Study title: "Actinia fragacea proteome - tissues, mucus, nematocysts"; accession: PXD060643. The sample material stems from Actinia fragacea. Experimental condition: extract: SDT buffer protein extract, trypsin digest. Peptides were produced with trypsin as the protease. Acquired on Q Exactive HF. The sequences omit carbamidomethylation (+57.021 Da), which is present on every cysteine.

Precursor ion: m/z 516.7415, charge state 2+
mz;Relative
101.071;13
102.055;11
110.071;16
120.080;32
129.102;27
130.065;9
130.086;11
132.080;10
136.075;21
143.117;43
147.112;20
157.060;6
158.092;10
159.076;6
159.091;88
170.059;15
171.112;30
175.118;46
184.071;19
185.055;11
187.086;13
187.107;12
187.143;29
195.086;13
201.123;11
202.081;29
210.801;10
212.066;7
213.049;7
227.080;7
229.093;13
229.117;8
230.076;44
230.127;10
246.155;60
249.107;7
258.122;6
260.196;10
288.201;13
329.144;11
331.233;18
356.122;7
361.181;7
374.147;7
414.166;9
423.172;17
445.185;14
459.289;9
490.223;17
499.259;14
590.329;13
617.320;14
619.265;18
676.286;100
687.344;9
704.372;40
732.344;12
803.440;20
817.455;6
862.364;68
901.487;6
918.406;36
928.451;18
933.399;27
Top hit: VAWGEEDAR (prob. 0.99)
Modifications: none; Formula: C44H65N13O16; Monoisotopic mass: 1031.4672 Da; Error: +1.2 ppm; Share of listed intensity explained: 44%; Bond coverage: 8 of 8; Observed mass: 1031.468 Da; Residues the ladder does not order: none
Fragment matches: y6 at 676.29, W immonium at 159.09, y7 at 862.36, y2 at 246.16, y1 at 175.12, a2 at 143.12, b2 at 171.11, y8 at 933.40, y5 at 619.27, y4 at 490.22, y7-NH3^2 at 423.17, E immonium at 102.06, y1-NH3 at 158.09, int. AW-CO at 230.13, y3 at 361.18, int. AW at 258.12